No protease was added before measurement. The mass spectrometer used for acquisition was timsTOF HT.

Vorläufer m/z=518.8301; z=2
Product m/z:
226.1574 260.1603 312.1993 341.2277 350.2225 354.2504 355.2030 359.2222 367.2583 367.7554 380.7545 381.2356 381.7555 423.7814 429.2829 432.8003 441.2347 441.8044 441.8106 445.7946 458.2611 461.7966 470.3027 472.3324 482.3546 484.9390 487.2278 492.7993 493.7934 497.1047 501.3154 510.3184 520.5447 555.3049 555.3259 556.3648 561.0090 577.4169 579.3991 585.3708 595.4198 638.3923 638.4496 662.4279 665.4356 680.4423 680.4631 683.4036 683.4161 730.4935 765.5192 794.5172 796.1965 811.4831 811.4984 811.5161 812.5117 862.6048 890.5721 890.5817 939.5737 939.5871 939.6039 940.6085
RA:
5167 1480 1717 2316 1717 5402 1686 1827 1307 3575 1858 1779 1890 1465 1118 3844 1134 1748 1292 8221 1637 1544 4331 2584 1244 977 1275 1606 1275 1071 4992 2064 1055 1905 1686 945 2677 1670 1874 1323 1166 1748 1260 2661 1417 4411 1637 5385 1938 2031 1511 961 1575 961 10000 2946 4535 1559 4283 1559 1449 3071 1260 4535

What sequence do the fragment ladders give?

The precursor, m/z 518.8301 with charge state 2+, has neutral mass 1035.646 Da.

y series, C-terminal residue first, counted from water plus a proton (19.018):
y2 260.1603: +241.1425 = maybe L/I + Q; order not shown
y4 458.2611: +198.1008 = maybe P + T; order not shown
y5 555.3049: +97.0438 = P
y6 683.4036: +128.0987 = K
y7 811.4984: +128.0948 = K
y8 939.6039: +128.1055 = K
Remainder from the last y ion to MH+: 97.05 = P

Series: b; read from: N-terminus; start: a proton (1.007):
b2 226.1574: +225.1501 = maybe K + P; order not shown
b3 354.2504: +128.0930 = K
b5 579.3991: +225.1487 = maybe K + P; order not shown
b6 680.4423: +101.0432 = T
b8 890.5817: +210.1394 = maybe L/I + P; order not shown
From the last b ion to the whole peptide (MH+, less water): 128.06 = Q

b 680.4423 plus y 260.1603 differs from the neutral mass plus two protons by 97.06 = P
b 890.5817 plus y 260.1603 differs from the neutral mass plus two protons by 113.08 = L/I

Spectrum assigned to PKKKPTPIQ (calc. 1035.644 Da). Caveat: nothing in these steps tells L from I.

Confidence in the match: 99%
Identified fragments:
b2	226.1574
y2	260.1603
b3	354.2504
y4-NH3	441.2347
b8++	445.7946
y4	458.2611
y8-NH3++	461.7966
y8++	470.3027
parent-NH3++	510.3184
y5	555.3049
b5	579.3991
b6-H2O	662.4279
b6	680.4423
y6	683.4036
y7	811.4984
b8	890.5817
y8	939.6039